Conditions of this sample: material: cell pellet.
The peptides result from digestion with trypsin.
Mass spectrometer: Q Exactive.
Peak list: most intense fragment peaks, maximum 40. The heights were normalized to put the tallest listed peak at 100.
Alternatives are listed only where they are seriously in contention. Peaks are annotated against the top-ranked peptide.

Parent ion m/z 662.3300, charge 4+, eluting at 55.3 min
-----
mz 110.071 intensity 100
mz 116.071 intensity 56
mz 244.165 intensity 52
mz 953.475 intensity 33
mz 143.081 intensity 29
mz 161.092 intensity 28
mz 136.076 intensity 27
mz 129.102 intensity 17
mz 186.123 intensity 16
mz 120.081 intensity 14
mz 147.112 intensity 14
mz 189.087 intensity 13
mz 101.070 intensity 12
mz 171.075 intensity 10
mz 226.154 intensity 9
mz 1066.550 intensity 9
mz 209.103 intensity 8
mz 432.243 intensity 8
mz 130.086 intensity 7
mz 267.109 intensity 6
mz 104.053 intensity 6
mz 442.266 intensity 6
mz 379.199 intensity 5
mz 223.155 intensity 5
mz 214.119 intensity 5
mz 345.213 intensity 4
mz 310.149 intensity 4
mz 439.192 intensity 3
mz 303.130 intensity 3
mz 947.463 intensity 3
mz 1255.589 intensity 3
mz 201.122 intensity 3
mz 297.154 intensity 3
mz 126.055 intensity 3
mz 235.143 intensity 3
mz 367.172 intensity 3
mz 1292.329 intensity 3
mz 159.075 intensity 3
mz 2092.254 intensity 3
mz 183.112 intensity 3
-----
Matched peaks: imm H at 110.071 | y2 at 244.165 | y9 at 953.475 | a2 at 161.092 | imm Y at 136.076 | y1-H2O at 129.102 | internal NV-CO at 186.123 | imm F at 120.081 | y1 at 147.112 | b2 at 189.087 | imm Q at 101.070 | b2-H2O at 171.075 | y2-H2O at 226.154 | y10 at 1066.550 | internal AH at 209.103 | y4 at 432.243 | y1-NH3 at 130.086 | internal HE at 267.109 | imm M at 104.053 | internal NV at 214.119 | y3 at 345.213 | internal TAH at 310.149 | internal TAHE at 439.192 | b3 at 303.130 | internal VT at 201.122 | internal TQH at 367.172 | internal VT-H2O at 183.112
Peptide call: STNVTAHEFGGITQHIGAYMVSTPK 90%
Modifications: none | Calculated mass: 2645.2908 Da | Error: +0.0 ppm | Bond coverage: 8 of 24 | Neutral mass: 2645.291 Da | Order taken from the database: S1-T2, V4-H15, G17-V21